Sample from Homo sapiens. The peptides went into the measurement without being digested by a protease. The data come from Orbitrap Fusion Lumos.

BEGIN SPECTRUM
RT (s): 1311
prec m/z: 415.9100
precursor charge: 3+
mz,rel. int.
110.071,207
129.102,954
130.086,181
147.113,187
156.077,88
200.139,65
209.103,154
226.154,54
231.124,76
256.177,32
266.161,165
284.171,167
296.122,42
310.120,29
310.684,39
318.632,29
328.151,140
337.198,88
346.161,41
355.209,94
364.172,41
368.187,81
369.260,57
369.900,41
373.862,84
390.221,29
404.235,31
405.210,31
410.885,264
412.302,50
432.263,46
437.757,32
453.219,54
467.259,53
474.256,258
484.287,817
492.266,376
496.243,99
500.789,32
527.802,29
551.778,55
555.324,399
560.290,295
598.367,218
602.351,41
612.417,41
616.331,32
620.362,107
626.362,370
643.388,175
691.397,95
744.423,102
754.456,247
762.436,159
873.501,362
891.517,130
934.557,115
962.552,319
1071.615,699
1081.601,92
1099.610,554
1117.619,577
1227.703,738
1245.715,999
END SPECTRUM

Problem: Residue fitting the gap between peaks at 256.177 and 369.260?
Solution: Difference 113.083, in line with leucine or isoleucine (L/I) (residue mass 113.084).

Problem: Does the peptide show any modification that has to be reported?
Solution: No, there is none to report.

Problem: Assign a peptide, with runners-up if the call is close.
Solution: RVIDAAKHAHK
Probability: 99%
Also possible: none

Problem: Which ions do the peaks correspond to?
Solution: 110.071: imm. H, 129.102: y(1)-H2O, 130.086: y(1)-NH3, 147.113: y(1), 200.139: int(AK), 209.103: int(HA), 256.177: b(2), 266.161: y(2)-H2O, 284.171: y(2), 310.684: y(5) 2+, 337.198: y(3)-H2O, 346.161: int(HAH), 355.209: y(3), 369.260: b(3), 467.259: b(4)-NH3, 474.256: y(4)-H2O, 484.287: b(4), 492.266: y(4), 555.324: b(5), 598.367: a(6), 620.362: y(5), 626.362: b(6), 691.397: y(6), 754.456: b(7), 762.436: y(7), 873.501: b(8)-H2O, 891.517: b(8), 934.557: a(9), 962.552: b(9), 1071.615: y(10)-H2O, 1081.601: b(10)-H2O, 1099.610: b(10), 1245.715: parent

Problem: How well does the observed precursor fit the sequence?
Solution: Theoretical m/z = 415.9107, thus error = -1.6 ppm.

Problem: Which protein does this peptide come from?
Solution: STING ER exit protein (STEEP1, Q9H5V9), residues 57 to 67.

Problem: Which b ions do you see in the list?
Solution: b2, b3, b4, b5, b6, b7, b8, b9 and b10.